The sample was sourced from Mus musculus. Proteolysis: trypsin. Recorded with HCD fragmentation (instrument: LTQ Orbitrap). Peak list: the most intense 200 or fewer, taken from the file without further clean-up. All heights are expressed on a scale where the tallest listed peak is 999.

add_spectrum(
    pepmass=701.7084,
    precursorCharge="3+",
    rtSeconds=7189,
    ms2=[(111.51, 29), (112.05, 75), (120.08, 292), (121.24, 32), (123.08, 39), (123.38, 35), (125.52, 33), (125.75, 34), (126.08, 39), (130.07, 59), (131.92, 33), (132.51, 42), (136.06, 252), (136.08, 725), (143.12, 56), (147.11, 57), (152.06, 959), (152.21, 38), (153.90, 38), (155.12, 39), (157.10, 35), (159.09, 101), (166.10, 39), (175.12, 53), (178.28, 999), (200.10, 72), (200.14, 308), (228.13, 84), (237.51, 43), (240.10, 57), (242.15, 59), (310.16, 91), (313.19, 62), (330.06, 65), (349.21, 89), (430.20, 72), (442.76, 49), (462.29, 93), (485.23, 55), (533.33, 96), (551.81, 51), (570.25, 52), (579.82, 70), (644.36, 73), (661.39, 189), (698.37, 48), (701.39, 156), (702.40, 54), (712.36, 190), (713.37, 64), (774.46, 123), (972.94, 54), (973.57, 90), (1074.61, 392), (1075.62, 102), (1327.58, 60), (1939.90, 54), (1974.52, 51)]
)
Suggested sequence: NLQEQVM[Oxidation]AVTAQIQALTTK
Estimated probability: 99%
Formula: C89H155N25O31S | Mass error: -0.4 ppm | Cleavages seen: 10 of 18 | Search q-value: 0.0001 | Taxon: Mus musculus | Measured neutral mass: 2102.103 Da
Marked peaks: 1074.61 (y_10) | 200.14 (a_2) | 712.36 (b_6) | 661.39 (y_6) | 1075.62 (y_10 iso1) | 533.33 (y_5) | 462.29 (y_4) | 973.57 (y_9) | 349.21 (y_3) | 228.13 (b_2) | 644.36 (y_6-NH3) | 713.37 (b_6 iso1) | 313.19 (internal-AQI) | 147.11 (y_1) | 485.23 (b_4) | 442.76 (y_8-H2O^2+) | 166.10 (y_3-H2O^2+)